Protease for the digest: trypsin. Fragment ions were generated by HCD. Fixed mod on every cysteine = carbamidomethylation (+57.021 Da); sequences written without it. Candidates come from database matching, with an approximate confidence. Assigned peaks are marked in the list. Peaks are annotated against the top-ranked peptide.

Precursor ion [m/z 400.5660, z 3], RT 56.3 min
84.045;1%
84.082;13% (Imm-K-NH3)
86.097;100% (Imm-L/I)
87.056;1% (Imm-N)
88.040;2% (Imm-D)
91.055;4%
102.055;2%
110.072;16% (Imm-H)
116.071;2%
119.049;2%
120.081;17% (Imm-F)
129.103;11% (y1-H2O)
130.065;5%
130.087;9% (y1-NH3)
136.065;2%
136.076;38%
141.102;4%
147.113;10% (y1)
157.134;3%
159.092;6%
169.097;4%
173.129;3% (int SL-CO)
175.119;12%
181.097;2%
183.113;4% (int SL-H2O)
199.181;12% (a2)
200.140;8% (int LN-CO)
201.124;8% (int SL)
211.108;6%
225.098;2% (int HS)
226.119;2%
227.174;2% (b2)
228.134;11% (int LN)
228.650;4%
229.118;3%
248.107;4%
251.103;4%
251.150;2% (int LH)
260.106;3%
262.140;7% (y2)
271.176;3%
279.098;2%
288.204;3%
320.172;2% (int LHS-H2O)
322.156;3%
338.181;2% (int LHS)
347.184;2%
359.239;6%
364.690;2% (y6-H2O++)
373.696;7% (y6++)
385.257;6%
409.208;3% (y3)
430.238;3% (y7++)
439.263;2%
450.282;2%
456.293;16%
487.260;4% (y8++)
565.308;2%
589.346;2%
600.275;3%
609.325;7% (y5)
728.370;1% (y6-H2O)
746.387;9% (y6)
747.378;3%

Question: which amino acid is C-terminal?
Lysine, written K.

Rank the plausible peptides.
LLNLHSLFDK
Confidence in the match: confident

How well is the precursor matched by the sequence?
Computed m/z 400.5643, giving +4.3 ppm error.